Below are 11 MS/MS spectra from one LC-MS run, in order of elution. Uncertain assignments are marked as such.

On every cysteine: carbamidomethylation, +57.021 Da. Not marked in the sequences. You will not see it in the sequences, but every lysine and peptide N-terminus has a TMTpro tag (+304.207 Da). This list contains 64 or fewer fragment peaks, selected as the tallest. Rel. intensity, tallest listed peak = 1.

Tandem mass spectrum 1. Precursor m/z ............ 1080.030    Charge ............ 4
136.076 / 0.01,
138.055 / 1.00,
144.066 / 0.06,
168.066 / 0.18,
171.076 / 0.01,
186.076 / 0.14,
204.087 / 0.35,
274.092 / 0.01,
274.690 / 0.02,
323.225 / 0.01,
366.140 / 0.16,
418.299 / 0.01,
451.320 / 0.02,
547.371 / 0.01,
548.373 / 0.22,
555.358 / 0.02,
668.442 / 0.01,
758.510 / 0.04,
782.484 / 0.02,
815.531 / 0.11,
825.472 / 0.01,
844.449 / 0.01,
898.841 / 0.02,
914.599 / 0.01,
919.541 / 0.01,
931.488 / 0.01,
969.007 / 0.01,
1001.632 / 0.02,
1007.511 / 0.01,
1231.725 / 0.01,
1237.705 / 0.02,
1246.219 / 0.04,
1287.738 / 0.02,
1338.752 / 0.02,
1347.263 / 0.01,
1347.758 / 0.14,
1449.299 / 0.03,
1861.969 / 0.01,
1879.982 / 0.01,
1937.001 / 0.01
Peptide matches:
  LHINHNN[+1825.6610]LTESVGPLPK (very likely, 90%)
Theoretical neutral mass: 4316.0814 Da
Annotation: HexNAc fragment 138.06; HexNAc fragment 144.07; HexNAc-2H2O 168.07; HexNAc-H2O 186.08; HexNAc 204.09; y2^2 274.69; HexHexNAc 366.14; b1 418.30; y1 451.32; y2 548.37; b2 555.36; b3 668.44; y4 758.51; b4 782.48; y5 815.53; Y1^3 898.84; y6 914.60; b5 919.54; y7 1001.63; y9 1231.73; Y0^2 1246.22; Y1^2 1347.76; Y2^2 1449.30

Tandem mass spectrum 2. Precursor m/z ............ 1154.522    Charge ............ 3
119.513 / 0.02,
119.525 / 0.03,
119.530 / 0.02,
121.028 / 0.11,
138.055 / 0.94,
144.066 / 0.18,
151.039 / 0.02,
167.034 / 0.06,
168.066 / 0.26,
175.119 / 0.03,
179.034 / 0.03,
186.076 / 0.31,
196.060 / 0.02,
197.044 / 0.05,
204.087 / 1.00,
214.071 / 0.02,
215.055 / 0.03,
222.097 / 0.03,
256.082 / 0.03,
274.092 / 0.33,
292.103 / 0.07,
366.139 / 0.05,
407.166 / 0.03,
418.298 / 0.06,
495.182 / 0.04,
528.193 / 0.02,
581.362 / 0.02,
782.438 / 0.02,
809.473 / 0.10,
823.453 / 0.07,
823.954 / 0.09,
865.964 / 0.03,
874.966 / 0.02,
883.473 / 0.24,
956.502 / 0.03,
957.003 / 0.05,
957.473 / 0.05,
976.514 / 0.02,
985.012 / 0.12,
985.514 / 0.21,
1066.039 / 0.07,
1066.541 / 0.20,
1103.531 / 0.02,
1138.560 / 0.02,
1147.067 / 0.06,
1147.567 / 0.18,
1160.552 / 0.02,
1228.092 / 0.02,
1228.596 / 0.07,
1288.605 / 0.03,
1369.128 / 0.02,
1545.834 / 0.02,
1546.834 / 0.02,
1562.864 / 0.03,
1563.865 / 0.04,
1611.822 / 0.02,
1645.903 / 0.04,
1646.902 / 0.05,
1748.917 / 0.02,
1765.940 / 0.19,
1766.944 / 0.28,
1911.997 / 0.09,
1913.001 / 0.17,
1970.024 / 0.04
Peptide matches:
  LYLDHNN[+1897.6821]LTR as its M+1 isotope (very likely, 90%)
Theoretical neutral mass: 3459.5358 Da
Annotation: HexNAc fragment 138.06; HexNAc fragment 144.07; HexNAc-2H2O 168.07; y1 175.12; HexNAc-H2O 186.08; HexNAc 204.09; NeuAc-H2O 274.09; NeuAc 292.10; HexHexNAc 366.14; b1 418.30; Hex2HexNAc 528.19; b2 581.36; b4 809.47; Y1^2 883.47; Y1+Fuc^2 956.50; Y1+Fuc^2 M+1 957.00; Y2^2 985.01; Y2^2 M+1 985.51; Y3^2 1066.04; Y3^2 M+1 1066.54; Y4^2 1147.07; Y4^2 M+1 1147.57; Y5^2 1228.09; Y5^2 M+1 1228.60; Y0 1562.86; Y0 M+1 1563.87; Y1 1765.94; Y1 M+1 1766.94; Y1+Fuc 1912.00; Y1+Fuc M+1 1913.00

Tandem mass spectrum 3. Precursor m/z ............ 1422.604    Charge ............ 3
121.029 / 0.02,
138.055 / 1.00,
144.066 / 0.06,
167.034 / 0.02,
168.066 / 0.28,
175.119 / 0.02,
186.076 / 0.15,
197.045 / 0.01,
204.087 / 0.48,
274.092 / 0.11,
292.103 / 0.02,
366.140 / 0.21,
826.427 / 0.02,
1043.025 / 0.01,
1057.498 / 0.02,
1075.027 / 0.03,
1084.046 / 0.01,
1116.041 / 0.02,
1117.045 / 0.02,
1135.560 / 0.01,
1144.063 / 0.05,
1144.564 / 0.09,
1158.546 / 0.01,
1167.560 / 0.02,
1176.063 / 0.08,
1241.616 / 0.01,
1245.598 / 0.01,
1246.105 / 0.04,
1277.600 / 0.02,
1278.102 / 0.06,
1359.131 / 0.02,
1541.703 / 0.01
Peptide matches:
  GTFTDCALAN[+2116.7564]M[+15.9949]TEQIR as its M+1 isotope (very likely, 90%)
Theoretical neutral mass: 4263.7876 Da
Annotation: HexNAc fragment 138.06; HexNAc fragment 144.07; HexNAc-2H2O 168.07; y1 175.12; HexNAc-H2O 186.08; HexNAc 204.09; NeuAc-H2O 274.09; NeuAc 292.10; HexHexNAc 366.14; b5 826.43; b7 1057.50; y10-18 1144.56; Y1^2 1176.06; b9 1241.62; Y2^2 1277.60; Y2^2 M+1 1278.10

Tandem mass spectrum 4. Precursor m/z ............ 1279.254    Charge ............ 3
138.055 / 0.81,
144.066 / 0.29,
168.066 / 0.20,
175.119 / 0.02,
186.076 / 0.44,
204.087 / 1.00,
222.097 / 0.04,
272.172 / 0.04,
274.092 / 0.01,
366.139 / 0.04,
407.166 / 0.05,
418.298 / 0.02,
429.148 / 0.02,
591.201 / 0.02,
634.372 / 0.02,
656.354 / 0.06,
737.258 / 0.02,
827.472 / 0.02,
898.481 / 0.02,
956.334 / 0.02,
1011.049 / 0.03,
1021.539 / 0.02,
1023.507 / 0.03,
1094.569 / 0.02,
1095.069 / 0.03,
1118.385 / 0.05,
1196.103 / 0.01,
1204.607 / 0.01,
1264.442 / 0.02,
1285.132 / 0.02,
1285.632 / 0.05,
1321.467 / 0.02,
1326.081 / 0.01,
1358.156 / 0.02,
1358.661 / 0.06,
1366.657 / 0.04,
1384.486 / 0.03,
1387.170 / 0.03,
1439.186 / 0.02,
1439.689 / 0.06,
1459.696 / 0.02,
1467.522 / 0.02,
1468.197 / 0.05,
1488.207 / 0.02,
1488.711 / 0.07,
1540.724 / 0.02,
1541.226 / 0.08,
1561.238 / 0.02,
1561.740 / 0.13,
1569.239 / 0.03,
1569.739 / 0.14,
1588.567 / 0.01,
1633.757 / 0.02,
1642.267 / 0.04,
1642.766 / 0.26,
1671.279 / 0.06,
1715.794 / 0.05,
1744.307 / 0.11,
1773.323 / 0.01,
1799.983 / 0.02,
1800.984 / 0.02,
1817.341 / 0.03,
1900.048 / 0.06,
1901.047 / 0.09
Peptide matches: unassigned

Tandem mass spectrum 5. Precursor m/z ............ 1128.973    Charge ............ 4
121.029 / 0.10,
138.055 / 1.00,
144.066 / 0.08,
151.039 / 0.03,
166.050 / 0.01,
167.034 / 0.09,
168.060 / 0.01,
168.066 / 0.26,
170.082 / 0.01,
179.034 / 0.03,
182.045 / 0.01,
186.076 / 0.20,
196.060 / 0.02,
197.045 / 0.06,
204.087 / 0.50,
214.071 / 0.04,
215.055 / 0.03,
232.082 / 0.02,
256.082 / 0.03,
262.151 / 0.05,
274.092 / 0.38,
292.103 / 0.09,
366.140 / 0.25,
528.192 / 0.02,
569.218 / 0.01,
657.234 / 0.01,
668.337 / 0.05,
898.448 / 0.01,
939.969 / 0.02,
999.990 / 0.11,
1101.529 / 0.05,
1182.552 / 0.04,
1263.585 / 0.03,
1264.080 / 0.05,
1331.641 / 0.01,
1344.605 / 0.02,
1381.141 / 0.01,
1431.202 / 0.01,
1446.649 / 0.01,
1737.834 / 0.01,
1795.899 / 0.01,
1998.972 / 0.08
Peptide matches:
  FENQTGFPPPDSR plus an N-glycan near 2717 Da; its composition is open (very likely, 90%)
Annotation: HexNAc fragment 138.06; HexNAc fragment 144.07; HexNAc-2H2O 168.07; HexNAc-H2O 186.08; HexNAc 204.09; y2 262.15; NeuAc-H2O 274.09; NeuAc 292.10; HexHexNAc 366.14; Hex2HexNAc 528.19; HexHexNAcNeuAc 657.23; y6 668.34; Y0^2 898.45; Y1^2 999.99; y10 1101.53; Y3^2 1182.55; Y4^2 1263.59; Y4^2 M+1 1264.08; y12 1344.61; Y0 1795.90; Y1 1998.97

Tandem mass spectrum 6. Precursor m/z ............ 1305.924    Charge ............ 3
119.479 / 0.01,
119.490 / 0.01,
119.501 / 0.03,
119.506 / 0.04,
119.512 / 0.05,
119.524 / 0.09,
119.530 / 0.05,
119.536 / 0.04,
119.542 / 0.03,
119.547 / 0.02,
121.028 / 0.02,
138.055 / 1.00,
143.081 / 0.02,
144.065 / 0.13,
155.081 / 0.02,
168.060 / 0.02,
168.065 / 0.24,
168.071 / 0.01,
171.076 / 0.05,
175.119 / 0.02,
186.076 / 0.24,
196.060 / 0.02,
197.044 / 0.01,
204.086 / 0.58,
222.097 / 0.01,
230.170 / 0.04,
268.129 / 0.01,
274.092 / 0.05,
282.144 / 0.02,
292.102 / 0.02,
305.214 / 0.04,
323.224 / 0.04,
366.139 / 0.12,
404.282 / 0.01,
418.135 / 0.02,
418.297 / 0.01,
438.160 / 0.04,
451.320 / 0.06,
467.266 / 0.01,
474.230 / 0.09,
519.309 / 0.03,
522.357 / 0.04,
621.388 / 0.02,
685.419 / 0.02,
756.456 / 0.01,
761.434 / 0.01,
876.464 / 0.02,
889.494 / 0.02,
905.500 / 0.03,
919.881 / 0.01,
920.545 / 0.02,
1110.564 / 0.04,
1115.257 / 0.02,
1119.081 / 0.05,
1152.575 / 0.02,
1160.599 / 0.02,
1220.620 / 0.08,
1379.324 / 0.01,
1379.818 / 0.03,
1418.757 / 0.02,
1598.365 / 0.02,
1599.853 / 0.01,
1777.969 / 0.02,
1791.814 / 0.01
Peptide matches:
  VDLEDFENNTAYAK carrying about 1679 Da of N-glycan of unsettled composition (very likely, 90%)
Annotation: HexNAc fragment 138.06; HexNAc fragment 144.07; HexNAc-2H2O 168.07; HexNAc-H2O 186.08; HexNAc 204.09; NeuAc-H2O 274.09; NeuAc 292.10; whole tag 305.21; HexHexNAc 366.14; b1 404.28; y1 451.32; b2 519.31; y2 522.36; y3 685.42; y4 756.46; b4 761.43; b5 876.46; Y0^2 1119.08; b7 1152.58; Y1^2 1220.62

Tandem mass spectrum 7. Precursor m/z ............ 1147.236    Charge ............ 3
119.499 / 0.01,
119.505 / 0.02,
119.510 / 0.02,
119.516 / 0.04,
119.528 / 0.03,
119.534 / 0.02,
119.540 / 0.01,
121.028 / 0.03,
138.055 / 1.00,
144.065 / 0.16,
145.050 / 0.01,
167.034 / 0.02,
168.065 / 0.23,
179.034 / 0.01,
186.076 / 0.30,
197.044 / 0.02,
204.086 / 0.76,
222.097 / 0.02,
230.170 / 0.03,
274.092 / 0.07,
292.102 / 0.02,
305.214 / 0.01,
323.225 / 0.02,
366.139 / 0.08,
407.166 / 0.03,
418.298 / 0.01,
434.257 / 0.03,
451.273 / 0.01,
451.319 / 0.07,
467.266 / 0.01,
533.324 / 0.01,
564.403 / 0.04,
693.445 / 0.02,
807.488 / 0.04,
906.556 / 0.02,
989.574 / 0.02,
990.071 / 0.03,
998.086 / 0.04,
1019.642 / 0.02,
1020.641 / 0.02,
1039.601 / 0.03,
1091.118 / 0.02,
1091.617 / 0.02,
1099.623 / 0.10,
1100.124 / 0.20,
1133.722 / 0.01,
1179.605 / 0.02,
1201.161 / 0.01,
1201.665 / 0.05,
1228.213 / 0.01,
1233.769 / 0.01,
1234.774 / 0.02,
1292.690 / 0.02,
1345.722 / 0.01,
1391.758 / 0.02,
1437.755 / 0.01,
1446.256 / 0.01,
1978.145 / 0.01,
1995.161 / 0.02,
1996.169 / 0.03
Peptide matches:
  EVNDTLLVNELK, glycosylated (about 1445 Da of glycan, composition uncertain) (very likely, 90%)
Annotation: HexNAc fragment 138.06; HexNAc fragment 144.07; HexNAc-2H2O 168.07; HexNAc-H2O 186.08; HexNAc 204.09; whole tag 305.21; HexHexNAc 366.14; b1 434.26; y1 451.32; b2 533.32; y2 564.40; y3 693.45; y4 807.49; y5 906.56; Y0^2 998.09; y6 1019.64; y6 M+1 1020.64; Y1^2 1099.62; Y1^2 M+1 1100.12; Y2^2 1201.16; y8 1233.77; y8 M+1 1234.77; Y0 1995.16; Y0 M+1 1996.17

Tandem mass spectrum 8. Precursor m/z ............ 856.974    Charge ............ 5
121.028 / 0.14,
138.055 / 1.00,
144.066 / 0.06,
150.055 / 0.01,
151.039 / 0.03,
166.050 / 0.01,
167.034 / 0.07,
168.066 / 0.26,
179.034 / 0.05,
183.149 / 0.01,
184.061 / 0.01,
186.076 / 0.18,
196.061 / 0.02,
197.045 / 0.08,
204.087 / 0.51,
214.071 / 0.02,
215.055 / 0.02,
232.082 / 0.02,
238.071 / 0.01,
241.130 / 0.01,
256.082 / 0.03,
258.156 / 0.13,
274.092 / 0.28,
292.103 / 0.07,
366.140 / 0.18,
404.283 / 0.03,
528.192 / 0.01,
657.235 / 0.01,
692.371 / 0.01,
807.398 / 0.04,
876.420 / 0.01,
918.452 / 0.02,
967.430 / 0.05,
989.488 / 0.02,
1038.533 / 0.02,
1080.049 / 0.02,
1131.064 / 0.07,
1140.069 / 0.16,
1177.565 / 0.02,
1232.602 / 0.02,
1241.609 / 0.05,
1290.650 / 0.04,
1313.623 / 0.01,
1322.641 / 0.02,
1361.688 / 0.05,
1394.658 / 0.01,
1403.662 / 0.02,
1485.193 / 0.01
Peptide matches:
  VCQDCPLLAPLN[+2204.7724]DTR (very likely, 90%)
Theoretical neutral mass: 4279.8189 Da
Annotation: HexNAc fragment 138.06; HexNAc fragment 144.07; HexNAc-2H2O 168.07; HexNAc-H2O 186.08; HexNAc 204.09; y2-18 258.16; NeuAc-H2O 274.09; NeuAc 292.10; HexHexNAc 366.14; b1 404.28; Hex2HexNAc 528.19; HexHexNAcNeuAc 657.24; b3 692.37; b4 807.40; b5 967.43; Y0^2 1038.53; Y1^2 1140.07; b7 1177.57; Y2^2 1241.61; b8 1290.65; Y3^2 1322.64; b9 1361.69; Y4^2 1403.66

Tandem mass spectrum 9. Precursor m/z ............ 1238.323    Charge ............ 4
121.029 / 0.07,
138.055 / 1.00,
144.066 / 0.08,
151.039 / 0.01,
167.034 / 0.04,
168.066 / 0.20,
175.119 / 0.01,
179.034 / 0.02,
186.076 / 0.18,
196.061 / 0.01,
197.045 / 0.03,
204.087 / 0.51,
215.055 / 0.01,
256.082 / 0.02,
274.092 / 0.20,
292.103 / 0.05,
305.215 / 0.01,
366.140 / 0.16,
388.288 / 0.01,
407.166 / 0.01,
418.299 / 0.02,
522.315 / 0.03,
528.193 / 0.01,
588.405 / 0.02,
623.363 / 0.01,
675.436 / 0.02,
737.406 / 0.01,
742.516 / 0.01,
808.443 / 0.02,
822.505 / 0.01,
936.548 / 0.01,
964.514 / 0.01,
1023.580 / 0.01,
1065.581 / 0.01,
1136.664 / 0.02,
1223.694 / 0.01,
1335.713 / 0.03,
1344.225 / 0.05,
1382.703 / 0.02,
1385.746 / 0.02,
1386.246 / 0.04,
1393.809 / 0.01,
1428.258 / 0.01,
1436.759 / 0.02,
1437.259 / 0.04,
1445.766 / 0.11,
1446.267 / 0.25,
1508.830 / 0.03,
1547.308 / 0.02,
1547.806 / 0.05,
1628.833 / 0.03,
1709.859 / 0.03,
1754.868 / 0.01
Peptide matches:
  LGLSFNSISAVDNGSLANTPHLR with an N-glycan of about 2263 Da, composition not settled (very likely, 90%)
Annotation: HexNAc fragment 138.06; HexNAc fragment 144.07; HexNAc-2H2O 168.07; y1 175.12; HexNAc-H2O 186.08; HexNAc 204.09; NeuAc-H2O 274.09; NeuAc 292.10; whole tag 305.22; HexHexNAc 366.14; b1 418.30; y4 522.32; Hex2HexNAc 528.19; b3 588.41; y5 623.36; b4 675.44; y6 737.41; y7 808.44; b5 822.51; b6 936.55; b7 1023.58; y10 1065.58; b8 1136.66; b9 1223.69; Y0^2 1344.23; b11 1393.81; Y1^2 1445.77; Y1^2 M+1 1446.27; b12 1508.83; Y2^2 1547.31; Y2^2 M+1 1547.81

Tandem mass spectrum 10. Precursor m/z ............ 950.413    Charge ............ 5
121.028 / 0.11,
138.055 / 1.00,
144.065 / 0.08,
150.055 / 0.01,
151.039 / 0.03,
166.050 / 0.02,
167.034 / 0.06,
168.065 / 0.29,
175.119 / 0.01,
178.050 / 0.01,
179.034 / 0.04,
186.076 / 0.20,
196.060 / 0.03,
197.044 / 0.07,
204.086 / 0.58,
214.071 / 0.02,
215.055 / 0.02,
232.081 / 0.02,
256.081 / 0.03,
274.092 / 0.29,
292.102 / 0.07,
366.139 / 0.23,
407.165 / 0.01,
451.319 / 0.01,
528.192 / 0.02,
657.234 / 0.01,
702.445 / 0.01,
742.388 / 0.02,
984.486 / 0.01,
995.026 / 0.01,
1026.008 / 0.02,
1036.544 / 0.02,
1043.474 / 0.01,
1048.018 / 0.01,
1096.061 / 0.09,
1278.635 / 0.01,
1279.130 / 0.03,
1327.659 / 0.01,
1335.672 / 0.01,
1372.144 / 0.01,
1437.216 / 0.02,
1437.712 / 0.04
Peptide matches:
  LANLTQGEDQYYLR carrying about 2758 Da of N-glycan of unsettled composition, taking the precursor as the M+2 isotope peak (very likely, 90%)
Annotation: HexNAc fragment 138.06; HexNAc fragment 144.07; HexNAc-2H2O 168.07; y1 175.12; HexNAc-H2O 186.08; HexNAc 204.09; NeuAc-H2O 274.09; NeuAc 292.10; HexHexNAc 366.14; Hex2HexNAc 528.19; HexHexNAcNeuAc 657.23; y5 742.39; y8 1043.47; Y1^2 1096.06; Y3^2 1278.64; Y3^2 M+1 1279.13

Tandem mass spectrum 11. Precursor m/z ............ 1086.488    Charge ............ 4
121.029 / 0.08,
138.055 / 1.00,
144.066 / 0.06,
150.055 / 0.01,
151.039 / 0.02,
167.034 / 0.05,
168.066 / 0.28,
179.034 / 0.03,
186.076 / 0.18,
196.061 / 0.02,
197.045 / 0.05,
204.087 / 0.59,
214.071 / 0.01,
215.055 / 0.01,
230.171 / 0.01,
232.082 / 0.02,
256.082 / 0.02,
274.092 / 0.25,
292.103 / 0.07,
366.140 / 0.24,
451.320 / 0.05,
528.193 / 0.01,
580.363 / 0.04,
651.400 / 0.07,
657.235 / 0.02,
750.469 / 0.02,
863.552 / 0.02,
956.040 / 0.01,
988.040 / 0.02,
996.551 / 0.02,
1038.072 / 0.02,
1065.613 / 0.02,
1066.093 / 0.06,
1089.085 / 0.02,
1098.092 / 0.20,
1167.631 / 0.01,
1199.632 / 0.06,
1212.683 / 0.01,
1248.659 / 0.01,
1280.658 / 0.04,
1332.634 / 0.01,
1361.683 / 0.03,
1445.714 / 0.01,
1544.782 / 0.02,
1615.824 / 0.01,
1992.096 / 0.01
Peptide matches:
  NM[+15.9949]TLFSDLVAEK plus an N-glycan near 2351 Da; its composition is open (very likely, 90%)
Annotation: HexNAc fragment 138.06; HexNAc fragment 144.07; HexNAc-2H2O 168.07; HexNAc-H2O 186.08; HexNAc 204.09; HexHexNAc 366.14; y1 451.32; Hex2HexNAc 528.19; y2 580.36; y3 651.40; y4 750.47; y5 863.55; Y0^2 996.55; y7 1065.61; Y1^2 1098.09; Y2^2 1199.63; y8 1212.68; Y3^2 1280.66; Y4^2 1361.68; Y0 1992.10

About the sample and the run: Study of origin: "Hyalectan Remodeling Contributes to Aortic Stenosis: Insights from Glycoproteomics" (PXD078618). This one is from Homo sapiens. Sample conditions: material: aortic valve leaflet; extract: guanidine HCl extract, glycopeptide enriched (HILIC-Z); multiplexed groups: control valve, noncalcified and calcified regions of diseased valve, pooled reference. Protease: trypsin. Which instrument and fragmentation? Orbitrap Ascend and HCD.